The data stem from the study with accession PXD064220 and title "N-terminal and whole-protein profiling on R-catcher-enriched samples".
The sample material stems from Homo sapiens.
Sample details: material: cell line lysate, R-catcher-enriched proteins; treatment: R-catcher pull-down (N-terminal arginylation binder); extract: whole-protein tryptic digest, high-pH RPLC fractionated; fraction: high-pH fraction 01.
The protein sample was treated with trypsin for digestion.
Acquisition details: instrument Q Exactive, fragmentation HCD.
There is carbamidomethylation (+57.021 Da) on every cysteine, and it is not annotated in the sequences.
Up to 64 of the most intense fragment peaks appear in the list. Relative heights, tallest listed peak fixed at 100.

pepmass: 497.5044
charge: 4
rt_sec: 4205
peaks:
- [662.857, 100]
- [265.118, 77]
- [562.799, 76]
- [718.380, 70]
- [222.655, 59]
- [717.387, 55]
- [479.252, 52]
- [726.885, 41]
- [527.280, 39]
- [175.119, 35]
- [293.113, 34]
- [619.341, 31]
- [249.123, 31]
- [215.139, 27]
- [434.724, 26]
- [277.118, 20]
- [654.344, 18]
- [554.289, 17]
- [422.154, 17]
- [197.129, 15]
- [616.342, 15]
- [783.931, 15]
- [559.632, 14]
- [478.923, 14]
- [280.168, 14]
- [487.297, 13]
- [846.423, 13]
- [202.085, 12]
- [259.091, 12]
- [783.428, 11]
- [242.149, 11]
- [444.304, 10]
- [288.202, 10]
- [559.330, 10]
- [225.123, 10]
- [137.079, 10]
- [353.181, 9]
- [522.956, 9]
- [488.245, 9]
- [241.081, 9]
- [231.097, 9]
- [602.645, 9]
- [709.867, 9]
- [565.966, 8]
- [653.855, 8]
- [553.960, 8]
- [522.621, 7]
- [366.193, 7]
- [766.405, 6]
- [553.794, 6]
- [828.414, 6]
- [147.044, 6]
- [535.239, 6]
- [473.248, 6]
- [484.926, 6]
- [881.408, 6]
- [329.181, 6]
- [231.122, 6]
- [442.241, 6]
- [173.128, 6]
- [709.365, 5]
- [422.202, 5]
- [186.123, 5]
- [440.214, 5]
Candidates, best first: {"YEELQSLAGKHGDDLRR": 0.99}
Modified residues: none
Matched intensity: 60%
Backbone bonds with an ion: 12 of 16
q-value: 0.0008
Protein: Keratin, type II cytoskeletal 8 (KRT8, P05787)
Residues: 286-302
Taxon: Homo sapiens
Neutral mass: 1985.988 Da
Assigned peaks: 175.119 [y1], 186.123 [internal-GK], 222.655 [y3²⁺], 231.097 [internal-EE-CO], 241.081 [internal-EE-H2O], 242.149 [internal-LQ], 259.091 [internal-EE], 265.118 [a2], 280.168 [y4²⁺], 293.113 [b2], 329.181 [internal-LQS], 366.193 [y6²⁺], 422.154 [b3], 434.724 [y7²⁺], 442.241 [y12³⁺], 444.304 [y3], 484.926 [y13³⁺], 522.621 [y14³⁺], 522.956 [y14³⁺ iso1], 527.280 [y9²⁺], 535.239 [b4], 553.794 [y10-H2O²⁺], 554.289 [y10-NH3²⁺], 559.330 [y4], 562.799 [y10²⁺], 619.341 [y11²⁺], 653.855 [y12-H2O²⁺], 654.344 [y12-NH3²⁺], 662.857 [y12²⁺], 726.885 [y13²⁺], 783.428 [y14²⁺], 783.931 [y14²⁺ iso1]